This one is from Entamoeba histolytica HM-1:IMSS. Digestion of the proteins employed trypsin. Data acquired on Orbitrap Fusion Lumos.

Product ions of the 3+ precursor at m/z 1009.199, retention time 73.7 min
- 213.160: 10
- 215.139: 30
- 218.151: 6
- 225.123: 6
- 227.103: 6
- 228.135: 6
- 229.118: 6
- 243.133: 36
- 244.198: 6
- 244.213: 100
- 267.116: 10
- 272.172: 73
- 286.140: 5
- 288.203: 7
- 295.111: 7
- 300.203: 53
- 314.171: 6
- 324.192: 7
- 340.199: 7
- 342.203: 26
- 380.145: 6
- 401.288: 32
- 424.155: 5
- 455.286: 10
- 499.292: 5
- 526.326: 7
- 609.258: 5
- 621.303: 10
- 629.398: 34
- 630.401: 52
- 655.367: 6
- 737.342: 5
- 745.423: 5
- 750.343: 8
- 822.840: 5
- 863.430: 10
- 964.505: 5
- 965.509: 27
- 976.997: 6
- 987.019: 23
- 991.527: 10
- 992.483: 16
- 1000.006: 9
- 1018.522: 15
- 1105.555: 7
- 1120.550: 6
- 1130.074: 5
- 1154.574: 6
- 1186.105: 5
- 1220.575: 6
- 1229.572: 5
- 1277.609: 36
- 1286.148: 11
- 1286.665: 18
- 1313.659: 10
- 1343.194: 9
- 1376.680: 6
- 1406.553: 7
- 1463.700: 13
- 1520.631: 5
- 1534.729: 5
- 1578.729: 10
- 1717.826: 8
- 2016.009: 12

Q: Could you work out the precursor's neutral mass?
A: The m/z less the proton mass (1.00728), all multiplied by 3, is 3024.575 Da.

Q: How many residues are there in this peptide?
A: 27 residues in total.

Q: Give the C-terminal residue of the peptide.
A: Lysine [K].

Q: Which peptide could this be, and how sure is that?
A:
* EIVIAELNKPLNIDSVGDIEIEC[Carbamidomethyl]EGKK	0.99

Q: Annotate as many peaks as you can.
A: [(215.139, "a2"), (225.123, "b2-H2O"), (243.133, "b2"), (286.140, "GDI internal"), (314.171, "IAE internal"), (324.192, "b3-H2O"), (340.199, "NKP internal"), (342.203, "b3"), (455.286, "b4"), (526.326, "b5"), (621.303, "y5"), (655.367, "b6"), (750.343, "y6"), (863.430, "y7"), (992.483, "y8"), (1000.006, "y18-NH3++"), (1105.555, "y9"), (1120.550, "y20-H2O++"), (1186.105, "y21++"), (1220.575, "y10"), (1277.609, "y11"), (1286.148, "y23++"), (1376.680, "y12"), (1463.700, "y13"), (1578.729, "y14"), (2016.009, "y18")]

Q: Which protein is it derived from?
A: Phosphoglucomutase (PGM, O15820), residues 157 to 183.